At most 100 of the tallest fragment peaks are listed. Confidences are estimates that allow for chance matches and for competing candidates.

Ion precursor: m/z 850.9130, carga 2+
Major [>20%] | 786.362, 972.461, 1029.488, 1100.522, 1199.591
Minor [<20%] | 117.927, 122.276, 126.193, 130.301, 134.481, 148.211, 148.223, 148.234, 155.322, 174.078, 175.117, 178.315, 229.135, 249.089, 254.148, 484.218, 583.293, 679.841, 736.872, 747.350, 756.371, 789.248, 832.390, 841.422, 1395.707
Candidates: {"M[Oxidation]TGPVVAGPQGMQQQR": "near certain"}
PTMs: oxidation on M1 | Chemical formula: C69H117N23O23S2 | Bond coverage: 8 of 15 | Species: Rhodotorula toruloides | Order not shown by the fragments: M1-T2, P4-V5, P9-Q10, G11-Q15
Peaks accounted for:
y1	175.117
b2	249.089
internal-GPV	254.148
b5-H2O	484.218
b6-H2O	583.293
y6	747.350
y8	972.461
y9	1029.488
y10	1100.522
y11	1199.591
y13	1395.707

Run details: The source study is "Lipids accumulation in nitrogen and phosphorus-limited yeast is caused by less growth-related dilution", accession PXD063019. Species listed for the study: Yarrowia lipolytica and Rhodotorula toruloides. Sample conditions: strain: IFO0880; material: cells; method: label-free data-dependent acquisition, Orbitrap Fusion Lumos. The proteins underwent trypsin digestion. Peptides were fragmented with HCD.